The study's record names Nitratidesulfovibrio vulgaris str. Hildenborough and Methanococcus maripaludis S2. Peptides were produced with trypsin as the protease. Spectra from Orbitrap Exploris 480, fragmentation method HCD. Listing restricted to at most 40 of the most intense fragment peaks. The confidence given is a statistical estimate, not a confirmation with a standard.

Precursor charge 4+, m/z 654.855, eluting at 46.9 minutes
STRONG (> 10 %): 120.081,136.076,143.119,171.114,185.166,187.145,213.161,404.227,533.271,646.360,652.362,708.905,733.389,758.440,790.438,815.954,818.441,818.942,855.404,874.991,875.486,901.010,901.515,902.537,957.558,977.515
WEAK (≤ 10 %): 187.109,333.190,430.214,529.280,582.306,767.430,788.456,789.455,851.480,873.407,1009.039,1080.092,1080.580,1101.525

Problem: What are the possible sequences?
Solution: VATWAASEGIDVLGRLPFSLEAASR
P(correct): 99%
Other contenders: none found

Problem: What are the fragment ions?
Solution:
mz,ion
120.081,F immonium
143.119,a2+
171.114,b2+
185.166,int VL-CO
213.161,int VL
333.190,y3+
404.227,y4+
430.214,int ATWA
529.280,b5+
533.271,y5+
582.306,b6-H2O+
646.360,y6+
652.362,y12++
708.905,y13++
733.389,y7+
758.440,y14++
815.954,y15++
855.404,b9-H2O+
873.407,b9+
901.010,y17++
901.515,y17++ 13C
977.515,y9+
1009.039,y19++
1080.092,y21++
1101.525,b11+

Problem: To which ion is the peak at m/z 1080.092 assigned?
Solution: m/z 1080.092: y21++, the last 21 residues (AASEGIDVLGRLPFSLEAASR), charge 2+.

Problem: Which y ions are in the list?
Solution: y3, y4, y5, y6, y7, y9, y12, y13, y14, y15, y17, y19 and y21.

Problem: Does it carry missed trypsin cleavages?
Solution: 1 missed, following R15.